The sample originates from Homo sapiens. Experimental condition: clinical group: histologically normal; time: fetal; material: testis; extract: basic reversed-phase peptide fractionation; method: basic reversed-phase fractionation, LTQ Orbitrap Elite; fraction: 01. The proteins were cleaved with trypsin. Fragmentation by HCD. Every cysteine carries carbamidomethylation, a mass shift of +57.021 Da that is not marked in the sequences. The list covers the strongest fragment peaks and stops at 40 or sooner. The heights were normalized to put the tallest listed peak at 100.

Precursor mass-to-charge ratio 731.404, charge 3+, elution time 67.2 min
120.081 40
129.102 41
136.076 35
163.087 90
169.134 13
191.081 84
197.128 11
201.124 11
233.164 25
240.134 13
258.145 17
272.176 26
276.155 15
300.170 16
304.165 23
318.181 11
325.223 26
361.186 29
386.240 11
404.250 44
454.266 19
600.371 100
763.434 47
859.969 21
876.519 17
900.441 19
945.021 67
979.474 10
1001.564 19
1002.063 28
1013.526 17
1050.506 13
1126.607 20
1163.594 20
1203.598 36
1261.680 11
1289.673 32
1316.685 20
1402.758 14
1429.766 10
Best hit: [Carbamyl]-FLGLTERDVELLYPVKEK (confidence 99%)
Modified residues: carbamylation on the N-terminus
Elemental formula: C101H162N24O30
Calculated mass: 2191.1889 Da
Share of listed intensity explained: 77%
Protein match: Epoxide hydrolase 1 (EPHX1, P07099)
Residues: 271-288
Organism: Homo sapiens
Observed mass: 2191.190 Da
Fragment matches: 276.155 = y2 +EK | 404.250 = y3 +K | 600.371 = y5 +PV | 763.434 = y6 +Y | 876.519 = y7 +L | 859.969 = y14^2+ | 945.021 = y16^2+ +GL | 1001.564 = y17^2+ +L | 191.081 = b1 +[Carbamyl]-F | 304.165 = b2 +L | 361.186 = b3 +G | 1203.598 = b10 | 1316.685 = b11 +L | 1429.766 = b12 +L | 129.102 = y1-18 | 258.145 = y2-18 | 386.240 = y3-18 | 163.087 = a1 | 169.134 = int PV-28 | 197.128 = int PV | 325.223 = int PVK | 454.266 = int PVKE | 120.081 = immonium F | 136.076 = immonium Y | 1002.063 = y17^2+ M+1